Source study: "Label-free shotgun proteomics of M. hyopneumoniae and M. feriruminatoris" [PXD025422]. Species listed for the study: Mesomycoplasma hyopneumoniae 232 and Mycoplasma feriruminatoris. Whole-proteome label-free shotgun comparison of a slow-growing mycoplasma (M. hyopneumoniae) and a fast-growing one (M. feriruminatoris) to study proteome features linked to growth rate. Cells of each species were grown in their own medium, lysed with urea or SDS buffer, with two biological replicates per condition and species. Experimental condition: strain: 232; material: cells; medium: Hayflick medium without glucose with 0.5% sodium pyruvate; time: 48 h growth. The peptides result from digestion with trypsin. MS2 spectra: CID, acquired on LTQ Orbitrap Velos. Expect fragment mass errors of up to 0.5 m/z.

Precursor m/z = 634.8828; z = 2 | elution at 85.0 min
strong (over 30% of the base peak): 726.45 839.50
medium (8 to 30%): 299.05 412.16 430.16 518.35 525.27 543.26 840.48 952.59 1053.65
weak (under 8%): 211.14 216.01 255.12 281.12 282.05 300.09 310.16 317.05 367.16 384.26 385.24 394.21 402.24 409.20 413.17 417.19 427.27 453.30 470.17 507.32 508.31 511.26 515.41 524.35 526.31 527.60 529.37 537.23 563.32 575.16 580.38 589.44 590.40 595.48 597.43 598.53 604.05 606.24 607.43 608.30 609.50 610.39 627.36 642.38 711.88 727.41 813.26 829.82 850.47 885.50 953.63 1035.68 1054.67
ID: TNTIIVPLLER
Chance of being right: 99%
Chemical formula: C57H101N15O17
Theoretical neutral mass: 1267.7500 Da
Error: +0.8 ppm
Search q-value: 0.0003
Taxon: Mesomycoplasma hyopneumoniae
Neutral mass: 1267.751 Da
Order not shown by the fragments: T1-N2, P7-L8, L9-R11
Peaks accounted for:
y3	417.19
y5	627.36
y6	726.45
y7	839.50
y8	952.59
y9	1053.65
b2	216.01
b3	317.05
b4	430.16
b5	543.26
b6	642.38
y5-NH3	610.39
y9-H2O	1035.68
y9-H2O²⁺	518.35
b3-H2O	299.05
b4-H2O	412.16
b5-H2O	525.27
a4	402.24
y6 13C	727.41
y7 13C	840.48
y8 13C	953.63
y9 13C	1054.67